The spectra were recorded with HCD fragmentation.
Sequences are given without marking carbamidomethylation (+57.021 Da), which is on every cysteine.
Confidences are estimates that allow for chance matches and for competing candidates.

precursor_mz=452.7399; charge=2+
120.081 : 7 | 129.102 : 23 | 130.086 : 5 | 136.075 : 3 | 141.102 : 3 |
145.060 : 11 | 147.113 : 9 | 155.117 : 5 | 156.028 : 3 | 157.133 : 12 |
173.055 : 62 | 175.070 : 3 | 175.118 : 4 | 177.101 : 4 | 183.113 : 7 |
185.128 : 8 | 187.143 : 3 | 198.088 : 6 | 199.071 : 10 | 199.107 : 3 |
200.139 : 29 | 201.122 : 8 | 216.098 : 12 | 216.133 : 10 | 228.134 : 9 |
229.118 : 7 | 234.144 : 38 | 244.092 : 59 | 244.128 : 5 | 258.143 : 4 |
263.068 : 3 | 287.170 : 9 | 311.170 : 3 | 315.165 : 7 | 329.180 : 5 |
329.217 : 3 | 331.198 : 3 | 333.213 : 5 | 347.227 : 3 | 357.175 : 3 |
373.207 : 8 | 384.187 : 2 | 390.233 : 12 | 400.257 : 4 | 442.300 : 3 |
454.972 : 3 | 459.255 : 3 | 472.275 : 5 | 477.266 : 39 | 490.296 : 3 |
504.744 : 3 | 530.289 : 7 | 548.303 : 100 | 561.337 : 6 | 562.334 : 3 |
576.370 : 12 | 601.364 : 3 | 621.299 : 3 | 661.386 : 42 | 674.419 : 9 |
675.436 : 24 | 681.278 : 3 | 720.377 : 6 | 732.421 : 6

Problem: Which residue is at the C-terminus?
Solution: K, lysine.

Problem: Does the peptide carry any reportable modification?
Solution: No, none.

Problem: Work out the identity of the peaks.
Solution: 129.102 -> y1-H2O; 130.086 -> y1-NH3; 145.060 -> a2; 147.113 -> y1; 157.133 -> internal AI-CO; 173.055 -> b2; 185.128 -> internal AI; 216.098 -> a3; 216.133 -> y2-H2O; 234.144 -> y2; 244.092 -> b3; 244.128 -> internal SGV; 315.165 -> internal ASGV; 329.180 -> a4; 331.198 -> y7++; 333.213 -> y3; 357.175 -> b4; 373.207 -> y4-NH3; 390.233 -> y4; 459.255 -> y5-H2O; 477.266 -> y5; 530.289 -> y6-H2O; 548.303 -> y6; 661.386 -> y7; 732.421 -> y8

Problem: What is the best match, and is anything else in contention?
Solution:
1) DGAIASGVSK - 99%

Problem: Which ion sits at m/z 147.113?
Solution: Identity of m/z 147.113: y1 - the last residue (K), charge 1+.